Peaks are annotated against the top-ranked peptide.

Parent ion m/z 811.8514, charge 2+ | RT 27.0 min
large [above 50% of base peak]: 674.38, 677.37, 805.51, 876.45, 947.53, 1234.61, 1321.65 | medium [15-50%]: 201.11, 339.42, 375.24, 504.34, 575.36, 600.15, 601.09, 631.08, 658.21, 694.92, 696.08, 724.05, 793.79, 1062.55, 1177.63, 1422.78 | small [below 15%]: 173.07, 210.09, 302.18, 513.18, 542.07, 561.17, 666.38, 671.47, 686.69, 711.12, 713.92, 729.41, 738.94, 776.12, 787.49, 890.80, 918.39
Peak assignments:
mz,ion
375.24,y3+
504.34,y4+
575.36,y5+
674.38,y6+
805.51,y7+
876.45,y8+
947.53,y9+
1062.55,y10+
1177.63,y11+
1234.61,y12+
1321.65,y13+
1422.78,y14+
201.11,b2+
302.18,b3+
561.17,b6+
787.49,y7-H2O+
658.21,b7-H2O+
729.41,b8-H2O+
173.07,a2+
Suggested sequence: AETSGDDAAMVAEAER, probability 0.99
Modifications: none
Monoisotopic mass: 1621.6890 Da
Intensity explained: 67%
Backbone bonds with an ion: 12 of 15
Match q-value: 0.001
Precursor neutral mass: 1621.688 Da
Order taken from the database: A1-E2, A14-R16

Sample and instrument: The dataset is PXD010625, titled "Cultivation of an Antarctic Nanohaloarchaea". Experimental condition: run type: fraction series; organism: Candidatus Nanohaloarchaeum antarcticus with Halorubrum lacusprofundi (enrichment co-culture); material: cells (whole cell protein extract); extract: SDS-PAGE gel slice, in-gel trypsin digest; fraction: gel slice above 315 kDa. Proteolysis was carried out with trypsin. Source instrument: Orbitrap Fusion Lumos. Low-resolution MS/MS; allow 0.5 m/z on fragment masses.